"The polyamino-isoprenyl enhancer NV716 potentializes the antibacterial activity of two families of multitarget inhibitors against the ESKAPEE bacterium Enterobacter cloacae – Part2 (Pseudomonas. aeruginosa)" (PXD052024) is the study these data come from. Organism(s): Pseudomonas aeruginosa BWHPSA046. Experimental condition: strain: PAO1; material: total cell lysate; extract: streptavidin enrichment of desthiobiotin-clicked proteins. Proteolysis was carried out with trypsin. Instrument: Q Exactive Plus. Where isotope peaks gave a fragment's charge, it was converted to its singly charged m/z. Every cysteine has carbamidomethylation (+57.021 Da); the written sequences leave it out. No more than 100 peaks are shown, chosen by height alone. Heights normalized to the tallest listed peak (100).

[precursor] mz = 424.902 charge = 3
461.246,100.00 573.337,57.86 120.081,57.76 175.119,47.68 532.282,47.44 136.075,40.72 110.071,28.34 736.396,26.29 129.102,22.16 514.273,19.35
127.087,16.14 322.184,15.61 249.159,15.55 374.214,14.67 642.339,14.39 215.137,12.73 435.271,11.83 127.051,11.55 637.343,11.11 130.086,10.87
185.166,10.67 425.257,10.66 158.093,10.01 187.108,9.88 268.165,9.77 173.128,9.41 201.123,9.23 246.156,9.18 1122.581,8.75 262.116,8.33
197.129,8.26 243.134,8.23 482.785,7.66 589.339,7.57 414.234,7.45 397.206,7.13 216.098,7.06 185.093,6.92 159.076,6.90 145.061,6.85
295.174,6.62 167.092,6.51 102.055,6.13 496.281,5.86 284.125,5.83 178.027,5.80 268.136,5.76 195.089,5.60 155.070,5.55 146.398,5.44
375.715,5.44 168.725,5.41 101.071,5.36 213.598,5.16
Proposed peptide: IEK[+43.0058]LDVASQAR (very likely, 85%)
Modified residues: carbamylation on K3
Chemical formula: C53H93N17O19
Monoisotopic mass: 1271.6834 Da
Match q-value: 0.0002
Protein: ATP synthase subunit alpha (atpA, Q9HT18)
Precursor neutral mass: 1271.684 Da
Order not shown by the fragments: I1-E2, L4-D5
Peak assignments:
101.071	Imm-Q
102.055	Imm-E
158.093	y1-17
175.119	y1
215.137	a2
243.134	b2
246.156	y2
374.214	y3
397.206	b3-17
414.234	b3
461.246	y4
514.273	b9^2
532.282	y5
642.339	b5